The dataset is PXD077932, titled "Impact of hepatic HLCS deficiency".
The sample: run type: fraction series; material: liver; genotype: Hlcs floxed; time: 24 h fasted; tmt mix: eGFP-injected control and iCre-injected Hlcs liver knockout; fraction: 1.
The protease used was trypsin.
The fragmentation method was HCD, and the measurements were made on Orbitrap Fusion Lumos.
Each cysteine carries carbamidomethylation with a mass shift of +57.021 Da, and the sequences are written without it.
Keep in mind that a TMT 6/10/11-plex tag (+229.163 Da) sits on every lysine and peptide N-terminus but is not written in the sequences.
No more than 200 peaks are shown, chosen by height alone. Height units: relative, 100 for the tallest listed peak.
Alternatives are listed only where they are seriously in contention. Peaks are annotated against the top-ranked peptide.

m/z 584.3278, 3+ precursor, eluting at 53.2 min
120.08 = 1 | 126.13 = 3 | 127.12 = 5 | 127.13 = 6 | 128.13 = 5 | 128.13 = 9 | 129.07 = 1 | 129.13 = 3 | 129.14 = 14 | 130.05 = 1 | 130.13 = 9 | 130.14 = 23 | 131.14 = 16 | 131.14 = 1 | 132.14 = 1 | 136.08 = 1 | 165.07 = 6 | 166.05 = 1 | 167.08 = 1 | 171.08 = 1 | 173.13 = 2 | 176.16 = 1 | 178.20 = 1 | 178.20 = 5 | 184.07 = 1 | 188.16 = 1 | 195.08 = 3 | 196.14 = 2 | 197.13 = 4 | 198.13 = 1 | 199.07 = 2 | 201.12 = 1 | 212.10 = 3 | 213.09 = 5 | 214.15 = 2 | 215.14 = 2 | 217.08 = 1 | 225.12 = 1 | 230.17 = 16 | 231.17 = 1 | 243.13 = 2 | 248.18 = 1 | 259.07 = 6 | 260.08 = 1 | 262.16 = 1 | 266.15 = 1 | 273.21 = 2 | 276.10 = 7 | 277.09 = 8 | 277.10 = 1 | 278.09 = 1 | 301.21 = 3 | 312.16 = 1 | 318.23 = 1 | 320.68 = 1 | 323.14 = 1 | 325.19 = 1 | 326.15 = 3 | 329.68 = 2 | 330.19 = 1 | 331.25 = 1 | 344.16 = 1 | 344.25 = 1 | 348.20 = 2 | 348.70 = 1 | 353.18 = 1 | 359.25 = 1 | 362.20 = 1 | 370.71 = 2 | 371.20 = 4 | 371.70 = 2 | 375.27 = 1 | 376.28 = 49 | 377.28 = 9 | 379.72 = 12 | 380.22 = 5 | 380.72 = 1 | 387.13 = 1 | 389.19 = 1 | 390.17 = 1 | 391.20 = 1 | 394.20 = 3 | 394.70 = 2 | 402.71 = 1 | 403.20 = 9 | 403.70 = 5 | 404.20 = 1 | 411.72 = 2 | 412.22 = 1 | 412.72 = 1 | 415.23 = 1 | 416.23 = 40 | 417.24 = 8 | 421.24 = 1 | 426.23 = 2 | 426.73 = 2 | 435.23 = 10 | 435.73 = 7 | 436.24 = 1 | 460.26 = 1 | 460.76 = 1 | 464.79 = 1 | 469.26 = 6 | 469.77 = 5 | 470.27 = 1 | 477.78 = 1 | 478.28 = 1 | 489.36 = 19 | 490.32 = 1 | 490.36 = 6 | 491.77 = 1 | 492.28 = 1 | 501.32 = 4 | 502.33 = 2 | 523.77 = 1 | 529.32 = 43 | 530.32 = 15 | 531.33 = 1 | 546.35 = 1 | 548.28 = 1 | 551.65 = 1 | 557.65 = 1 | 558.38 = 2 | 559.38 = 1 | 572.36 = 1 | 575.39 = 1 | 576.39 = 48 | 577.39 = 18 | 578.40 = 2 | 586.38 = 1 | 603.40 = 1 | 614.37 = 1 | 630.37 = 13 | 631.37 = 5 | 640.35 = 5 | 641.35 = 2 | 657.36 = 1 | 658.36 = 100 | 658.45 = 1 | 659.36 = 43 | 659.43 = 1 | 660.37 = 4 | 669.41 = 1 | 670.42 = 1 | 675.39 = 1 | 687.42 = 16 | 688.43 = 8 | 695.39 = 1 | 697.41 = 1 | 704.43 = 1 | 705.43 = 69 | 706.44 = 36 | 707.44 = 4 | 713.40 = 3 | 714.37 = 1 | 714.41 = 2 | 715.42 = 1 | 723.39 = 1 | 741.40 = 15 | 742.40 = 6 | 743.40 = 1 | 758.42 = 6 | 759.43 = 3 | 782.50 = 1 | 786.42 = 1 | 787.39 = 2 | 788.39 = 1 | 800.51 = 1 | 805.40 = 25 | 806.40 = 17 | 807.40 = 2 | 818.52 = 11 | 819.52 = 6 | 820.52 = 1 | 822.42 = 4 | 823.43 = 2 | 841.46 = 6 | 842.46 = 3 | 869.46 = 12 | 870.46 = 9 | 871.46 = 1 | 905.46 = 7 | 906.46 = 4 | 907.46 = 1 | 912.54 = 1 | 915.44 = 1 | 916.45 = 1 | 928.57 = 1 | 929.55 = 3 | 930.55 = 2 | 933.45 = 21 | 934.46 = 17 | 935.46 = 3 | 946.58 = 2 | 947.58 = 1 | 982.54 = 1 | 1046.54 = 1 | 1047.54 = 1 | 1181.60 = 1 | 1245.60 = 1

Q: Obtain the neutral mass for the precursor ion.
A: Take the m/z, subtract 1.00728, multiply what remains by 3, and you get 1749.962 Da.

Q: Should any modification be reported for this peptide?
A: Yes. Modification list: oxidation on M5.

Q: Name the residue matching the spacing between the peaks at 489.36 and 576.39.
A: Subtraction gives 87.03, which matches the residue mass of serine (S) (87.03).

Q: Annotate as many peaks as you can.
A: y1 +K at 376.28, y2 +L at 489.36, y3 +S at 576.39, y4 +E at 705.43, y5 +I at 818.52, y6 +Q at 946.58, b1 +A at 301.21, b2 +D at 416.23, b3 +L at 529.32, b4 +E at 658.36, b5 +M[Oxidation] at 805.40, b6 +Q at 933.45, b7 +I at 1046.54, y1-NH3 at 359.25, y3-H2O at 558.38, y4-H2O at 687.42, y5-H2O at 800.51, y6-H2O at 928.57, y6-NH3 at 929.55, y6-H2O^2 at 464.79, b4-H2O at 640.35, b5-CH4SO at 741.40, b5-H2O at 787.39, b6-CH4SO at 869.46, b6-H2O at 915.44, b7-CH4SO at 982.54, a1 at 273.21, a3 at 501.32, a4 at 630.37, a6 at 905.46, internal SL-CO at 173.13, internal ES-H2O at 199.07, internal SL at 201.12, internal LE-CO at 215.14, internal ES at 217.08, internal LE-H2O at 225.12, internal LE at 243.13, internal EM[Oxidation]-H2O at 259.07, internal M[Oxidation]Q at 276.10, internal EM[Oxidation] at 277.09, internal M[Oxidation]QI at 389.19, internal LEM[Oxidation] at 390.17, tag ion at 230.17, reporter at 126.13, reporter at 127.12, reporter at 127.13, reporter at 128.13, reporter at 128.13, reporter at 129.13, reporter at 129.14, reporter at 130.13, reporter at 130.14, reporter at 131.14, reporter at 131.14, reporter isotope at 132.14, tag ion isotope at 231.17, internal EM[Oxidation]-H2O isotope at 260.08, internal M[Oxidation]Q isotope at 277.10, internal EM[Oxidation] isotope at 278.09, y1 isotope at 377.28, b2 isotope at 417.24, y2 isotope at 490.36, a3 isotope at 502.33, b3 isotope at 530.32, b3 2nd isotope at 531.33, y3-H2O isotope at 559.38, y3 isotope at 577.39, y3 2nd isotope at 578.40, a4 isotope at 631.37, b4-H2O isotope at 641.35, b4 isotope at 659.36, b4 2nd isotope at 660.37, y4-H2O isotope at 688.43, y4 isotope at 706.44, y4 2nd isotope at 707.44, b5-CH4SO isotope at 742.40, b5-CH4SO 2nd isotope at 743.40, b5-H2O isotope at 788.39, b5 isotope at 806.40, b5 2nd isotope at 807.40, y5 isotope at 819.52, y5 2nd isotope at 820.52, b6-CH4SO isotope at 870.46, b6-CH4SO 2nd isotope at 871.46, a6 isotope at 906.46, a6 2nd isotope at 907.46, b6-H2O isotope at 916.45, y6-NH3 isotope at 930.55, b6 isotope at 934.46, b6 2nd isotope at 935.46, y6 isotope at 947.58, b7 isotope at 1047.54

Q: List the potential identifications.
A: ADLEM[Oxidation]QIESLK
Reliability: 0.99
Other possibilities: none

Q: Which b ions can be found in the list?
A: b1, b2, b3, b4, b5, b6 and b7.